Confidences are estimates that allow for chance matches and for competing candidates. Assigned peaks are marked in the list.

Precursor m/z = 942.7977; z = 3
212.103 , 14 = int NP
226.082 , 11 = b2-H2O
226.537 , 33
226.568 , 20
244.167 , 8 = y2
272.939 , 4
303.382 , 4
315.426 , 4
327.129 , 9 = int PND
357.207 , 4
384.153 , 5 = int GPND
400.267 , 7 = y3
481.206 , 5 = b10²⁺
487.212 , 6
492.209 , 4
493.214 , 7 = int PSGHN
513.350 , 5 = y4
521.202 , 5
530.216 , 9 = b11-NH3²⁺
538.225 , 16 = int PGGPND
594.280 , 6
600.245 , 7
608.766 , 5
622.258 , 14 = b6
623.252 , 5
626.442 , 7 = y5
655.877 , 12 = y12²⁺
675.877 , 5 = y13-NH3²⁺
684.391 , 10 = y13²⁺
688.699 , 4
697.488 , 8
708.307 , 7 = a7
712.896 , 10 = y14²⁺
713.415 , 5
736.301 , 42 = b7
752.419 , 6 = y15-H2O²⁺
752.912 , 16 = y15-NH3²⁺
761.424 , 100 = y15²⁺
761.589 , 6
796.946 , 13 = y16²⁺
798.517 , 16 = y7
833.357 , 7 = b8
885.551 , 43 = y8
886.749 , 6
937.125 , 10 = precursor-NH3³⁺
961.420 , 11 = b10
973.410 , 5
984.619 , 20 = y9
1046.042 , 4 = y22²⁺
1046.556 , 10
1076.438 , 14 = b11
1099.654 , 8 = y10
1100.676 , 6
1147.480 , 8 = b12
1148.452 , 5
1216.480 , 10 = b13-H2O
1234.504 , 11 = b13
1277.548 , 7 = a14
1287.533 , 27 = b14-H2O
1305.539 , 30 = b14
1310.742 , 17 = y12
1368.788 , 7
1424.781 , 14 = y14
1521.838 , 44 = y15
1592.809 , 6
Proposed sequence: [Acetyl]-SNPSGHNPGADASAPGGPNDVSTAILRPK
Reliability: 0.99
Chemical formula: C118H188N38O43
Theoretical neutral mass: 2825.3692 Da
Error: +0.7 ppm
Cleavages seen: 19 of 28
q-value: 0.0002
Observed mass: 2825.371 Da

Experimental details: The specimen is from Fomitopsis pinicola. Digested with trypsin. Recorded on Orbitrap Exploris 480.